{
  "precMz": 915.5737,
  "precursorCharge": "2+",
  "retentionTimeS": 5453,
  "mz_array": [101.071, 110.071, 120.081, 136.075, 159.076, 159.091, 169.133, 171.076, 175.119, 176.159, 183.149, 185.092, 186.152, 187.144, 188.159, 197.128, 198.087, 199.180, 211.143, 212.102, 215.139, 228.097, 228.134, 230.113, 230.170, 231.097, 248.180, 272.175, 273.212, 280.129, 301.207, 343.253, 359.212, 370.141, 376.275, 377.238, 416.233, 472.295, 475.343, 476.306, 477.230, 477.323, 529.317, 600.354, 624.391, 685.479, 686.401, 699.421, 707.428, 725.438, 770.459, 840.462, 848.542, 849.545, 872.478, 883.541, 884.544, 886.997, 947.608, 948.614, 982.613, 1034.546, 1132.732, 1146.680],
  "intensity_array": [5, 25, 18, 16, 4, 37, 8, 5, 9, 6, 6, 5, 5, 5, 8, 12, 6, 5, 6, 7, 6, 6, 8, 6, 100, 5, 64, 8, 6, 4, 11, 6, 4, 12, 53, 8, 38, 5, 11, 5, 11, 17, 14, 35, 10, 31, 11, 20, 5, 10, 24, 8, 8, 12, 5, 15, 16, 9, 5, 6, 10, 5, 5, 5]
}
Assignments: {"230.170": "tag ion", "376.275": "y1", "416.233": "b2", "600.354": "b4", "685.479": "y4", "770.459": "b6", "699.421": "b5", "136.075": "imm(Y)", "884.544": "b7 M+1", "883.541": "b7", "529.317": "b3", "475.343": "y2", "301.207": "b1", "982.613": "b8", "848.542": "y5", "948.614": "y6 M+1", "273.212": "a1", "947.608": "y6"}
Sequence: (+229.16)-ADLAVAIVYPLVK(+229.16) - almost certain, 99%
Chemical formula: C82[13C]8H150N16[15N]2O21 | Precursor error: -5.7 ppm | Explained intensity: 49% | Cleavages seen: 11 of 12 | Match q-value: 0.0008 | From protein: Tuftelin-interacting protein 11 (Tfip11, Q9ERA6) | Position in protein: 422-434 | Measured neutral mass: 1829.133 Da | Order not fixed by the main ion series: P10-L11

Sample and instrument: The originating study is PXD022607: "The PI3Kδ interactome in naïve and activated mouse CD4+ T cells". Origin (species): Mus musculus. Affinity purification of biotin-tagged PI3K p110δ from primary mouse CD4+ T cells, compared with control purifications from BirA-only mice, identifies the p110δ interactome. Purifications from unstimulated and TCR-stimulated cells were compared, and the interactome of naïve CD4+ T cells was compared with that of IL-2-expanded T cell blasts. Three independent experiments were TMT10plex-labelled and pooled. Sample conditions: material: CD4+ T cell blasts; extract: streptavidin affinity purification; mixed: p110δ-AviTag vs control pull-down, unstimulated vs TCR-stimulated. The peptides come from proteins digested with trypsin. Run on Q Exactive Plus, fragmented with HCD.